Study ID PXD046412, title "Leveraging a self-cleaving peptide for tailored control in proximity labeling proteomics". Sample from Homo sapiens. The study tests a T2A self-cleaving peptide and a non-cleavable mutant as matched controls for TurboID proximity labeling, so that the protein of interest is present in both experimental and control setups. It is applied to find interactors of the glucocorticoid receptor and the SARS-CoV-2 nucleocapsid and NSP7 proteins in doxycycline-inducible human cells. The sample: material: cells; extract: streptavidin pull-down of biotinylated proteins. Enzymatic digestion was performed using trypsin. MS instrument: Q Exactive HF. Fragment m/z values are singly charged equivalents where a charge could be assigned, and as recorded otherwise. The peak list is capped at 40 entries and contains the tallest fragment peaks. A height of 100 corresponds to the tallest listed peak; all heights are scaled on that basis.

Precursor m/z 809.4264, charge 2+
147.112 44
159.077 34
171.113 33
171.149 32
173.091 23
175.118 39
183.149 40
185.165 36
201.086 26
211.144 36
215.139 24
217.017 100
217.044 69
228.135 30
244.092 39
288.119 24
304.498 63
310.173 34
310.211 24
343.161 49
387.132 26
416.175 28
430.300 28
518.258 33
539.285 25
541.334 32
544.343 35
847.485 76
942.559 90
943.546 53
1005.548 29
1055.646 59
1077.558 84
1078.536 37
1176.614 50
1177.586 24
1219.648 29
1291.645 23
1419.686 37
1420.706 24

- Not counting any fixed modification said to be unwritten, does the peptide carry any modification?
  Yes, report oxidation on M5.

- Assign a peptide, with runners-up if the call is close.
  SAEQM(ox)IGDIINLGLK (99%)

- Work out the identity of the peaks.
  y9: 942.56
y10: 1055.65
y1: 147.11
y5: 544.34
b2: 159.08
y4: 430.30
b4: 416.18
b3: 288.12